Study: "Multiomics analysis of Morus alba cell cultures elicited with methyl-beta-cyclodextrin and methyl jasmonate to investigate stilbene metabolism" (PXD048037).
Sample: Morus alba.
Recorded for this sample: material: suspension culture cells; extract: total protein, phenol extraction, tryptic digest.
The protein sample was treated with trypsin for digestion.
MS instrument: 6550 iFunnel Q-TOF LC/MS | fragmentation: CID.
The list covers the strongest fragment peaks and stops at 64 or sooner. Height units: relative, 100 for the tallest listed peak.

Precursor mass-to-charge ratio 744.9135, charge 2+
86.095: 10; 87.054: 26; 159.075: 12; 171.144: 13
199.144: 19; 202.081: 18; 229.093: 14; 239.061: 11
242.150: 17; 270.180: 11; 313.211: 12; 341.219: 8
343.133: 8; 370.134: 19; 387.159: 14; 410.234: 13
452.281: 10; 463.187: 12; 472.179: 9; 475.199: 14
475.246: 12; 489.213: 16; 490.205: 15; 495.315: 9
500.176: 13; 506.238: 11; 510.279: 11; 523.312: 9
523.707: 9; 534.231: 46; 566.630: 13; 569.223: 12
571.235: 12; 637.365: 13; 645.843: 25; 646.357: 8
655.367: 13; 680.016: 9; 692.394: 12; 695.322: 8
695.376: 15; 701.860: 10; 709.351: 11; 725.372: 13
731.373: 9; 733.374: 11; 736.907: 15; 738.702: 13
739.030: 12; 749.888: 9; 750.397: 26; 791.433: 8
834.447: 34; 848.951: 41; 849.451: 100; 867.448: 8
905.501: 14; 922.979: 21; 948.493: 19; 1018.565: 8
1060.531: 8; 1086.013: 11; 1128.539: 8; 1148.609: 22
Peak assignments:
834.447  y(6)
645.843  y(11)²⁺
1148.609  y(9)
199.144  b(2)
948.493  y(7)
242.150  int VAA
695.376  y(12)²⁺
637.365  b(7)-H2O
655.367  b(7)
410.234  b(5)-H2O
270.180  b(3)
86.095  imm(L/I)
341.219  b(4)
Rank 1: VVAASLNPIDYK[+43.0058]R
Reliability: 55%
Precursor neutral mass: 1487.812 Da